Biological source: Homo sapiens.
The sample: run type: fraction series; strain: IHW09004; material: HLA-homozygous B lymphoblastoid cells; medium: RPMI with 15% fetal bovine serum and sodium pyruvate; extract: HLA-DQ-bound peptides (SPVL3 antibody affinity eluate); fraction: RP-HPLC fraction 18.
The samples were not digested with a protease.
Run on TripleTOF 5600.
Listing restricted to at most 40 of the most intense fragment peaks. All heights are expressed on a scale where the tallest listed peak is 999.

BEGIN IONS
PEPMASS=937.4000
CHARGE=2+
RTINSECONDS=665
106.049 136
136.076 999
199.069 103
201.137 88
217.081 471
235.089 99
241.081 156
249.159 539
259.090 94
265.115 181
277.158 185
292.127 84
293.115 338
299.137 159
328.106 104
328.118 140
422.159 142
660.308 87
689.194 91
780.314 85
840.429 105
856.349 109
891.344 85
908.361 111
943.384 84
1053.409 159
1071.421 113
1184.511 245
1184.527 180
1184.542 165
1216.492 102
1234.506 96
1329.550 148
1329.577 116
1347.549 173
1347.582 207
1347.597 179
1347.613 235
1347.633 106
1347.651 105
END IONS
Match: LYQSKGYNDDYYEES - 0.90
Modified residues: none; Mass error: +8.8 ppm; Explained intensity: 57%; Backbone bonds with an ion: 6 of 14; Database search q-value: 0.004; Species: Homo sapiens; Precursor neutral mass: 1872.785 Da; Residues whose order the peaks leave open: L1-Y2, Q3-Y7, N8-D10, Y12-E13
Matched peaks:
  136.076 imm(Y)
  249.159 a2
  217.081 y2-H2O
  293.115 internal-YE
  1347.582 b11
  277.158 b2
  265.115 internal-YE-CO
  1184.527 b10
  241.081 internal-EE-H2O
  422.159 internal-YEE
  106.049 y1
  1329.577 b11-H2O
  840.429 b7
  235.089 y2
  259.090 internal-EE
  292.127 internal-YQ